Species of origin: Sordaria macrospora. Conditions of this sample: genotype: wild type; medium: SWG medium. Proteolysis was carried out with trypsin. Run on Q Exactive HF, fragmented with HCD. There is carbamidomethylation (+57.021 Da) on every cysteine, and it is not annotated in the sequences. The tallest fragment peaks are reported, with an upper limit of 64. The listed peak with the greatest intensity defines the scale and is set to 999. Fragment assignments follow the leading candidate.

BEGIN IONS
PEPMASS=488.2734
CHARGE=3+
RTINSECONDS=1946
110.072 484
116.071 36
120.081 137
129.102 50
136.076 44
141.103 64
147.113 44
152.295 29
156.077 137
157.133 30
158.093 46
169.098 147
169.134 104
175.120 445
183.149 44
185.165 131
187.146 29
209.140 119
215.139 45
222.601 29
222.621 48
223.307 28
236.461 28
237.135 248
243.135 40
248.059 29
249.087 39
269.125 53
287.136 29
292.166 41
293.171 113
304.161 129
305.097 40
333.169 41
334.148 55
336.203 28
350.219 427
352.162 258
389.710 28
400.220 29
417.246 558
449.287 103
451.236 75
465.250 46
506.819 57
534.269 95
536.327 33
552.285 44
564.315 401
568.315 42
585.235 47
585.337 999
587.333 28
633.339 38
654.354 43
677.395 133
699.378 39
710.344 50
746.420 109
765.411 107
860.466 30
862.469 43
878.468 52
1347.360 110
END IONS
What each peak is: y1 +R at 175.12, y2 +E at 304.16, y3 +L at 417.25, y5 +PA at 585.34, y5²⁺ at 293.17, y6 +N at 699.38, b3 +IVH at 350.22, b4 +V at 449.29, b5 +D at 564.32, b6 +L at 677.40, b8 +SN at 878.47, y1-NH3 at 158.09, y2-NH3 at 287.14, y3-NH3 at 400.22, y5-NH3 at 568.32, b7-H2O at 746.42, b8-H2O at 860.47, a2 at 185.17, internal PA-CO at 141.10, internal PA at 169.10, internal VH-CO at 209.14, internal LE-CO at 215.14, internal VH at 237.14, internal LE at 243.14, internal VHV at 336.20, internal HVD at 352.16, H immonium at 110.07
Rank 1: IVHVDLSNPALER
ID confidence: 99%
Molecular formula: C64H107N19O20
Calculated mass: 1461.7940 Da
Error: +3.0 ppm
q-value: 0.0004
Protein match: Uncharacterized protein (SMACR_05172, A0A8S8ZQX4)
Protein's organism: Sordaria macrospora
Observed mass: 1461.798 Da
Order not shown by the fragments: I1-H3, P9-A10